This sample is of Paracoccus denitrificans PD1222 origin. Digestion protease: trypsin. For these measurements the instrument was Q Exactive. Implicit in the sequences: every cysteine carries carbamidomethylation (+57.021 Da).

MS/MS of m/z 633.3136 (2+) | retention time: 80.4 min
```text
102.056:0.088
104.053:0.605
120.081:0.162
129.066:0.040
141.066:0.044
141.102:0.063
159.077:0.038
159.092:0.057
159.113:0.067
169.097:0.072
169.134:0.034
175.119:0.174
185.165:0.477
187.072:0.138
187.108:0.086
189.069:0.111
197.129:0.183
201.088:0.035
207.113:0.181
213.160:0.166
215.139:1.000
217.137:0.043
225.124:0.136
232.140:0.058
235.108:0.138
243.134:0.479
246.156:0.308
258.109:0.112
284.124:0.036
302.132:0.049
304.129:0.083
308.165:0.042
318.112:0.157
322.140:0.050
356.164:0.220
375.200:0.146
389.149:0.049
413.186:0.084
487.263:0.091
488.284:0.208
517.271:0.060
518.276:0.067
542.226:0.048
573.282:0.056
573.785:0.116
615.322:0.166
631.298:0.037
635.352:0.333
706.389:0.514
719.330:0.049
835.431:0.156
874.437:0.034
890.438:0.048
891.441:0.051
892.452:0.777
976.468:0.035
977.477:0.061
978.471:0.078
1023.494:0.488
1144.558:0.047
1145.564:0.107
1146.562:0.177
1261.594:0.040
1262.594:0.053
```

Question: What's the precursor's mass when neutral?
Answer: Multiplying (m/z − 1.00728) by 2 gives a neutral mass of 1264.613 Da.

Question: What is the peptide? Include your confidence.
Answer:
1) ELMGEAFLEAR (prob. 99%)

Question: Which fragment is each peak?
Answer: 102.056 -> a1 | 104.053 -> M immonium | 120.081 -> F immonium | 159.077 -> int(GE-CO) | 175.119 -> y1 | 187.072 -> int(GE) | 189.069 -> int(MG) | 201.088 -> int(EA) | 215.139 -> a2 | 225.124 -> b2-H2O | 243.134 -> b2 | 246.156 -> y2 | 258.109 -> int(GEA) | 318.112 -> int(MGE) | 356.164 -> b3-H2O | 375.200 -> y3 | 389.149 -> int(MGEA) | 413.186 -> b4-H2O | 488.284 -> y4 | 542.226 -> b5-H2O | 635.352 -> y5 | 706.389 -> y6 | 835.431 -> y7 | 874.437 -> y8-H2O | 892.452 -> y8 | 1023.494 -> y9

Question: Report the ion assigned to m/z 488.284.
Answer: That peak, m/z 488.284, is y4: the last 4 residues (LEAR), charge 1+.

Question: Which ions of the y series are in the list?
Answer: y1, y2, y3, y4, y5, y6, y7, y8 and y9.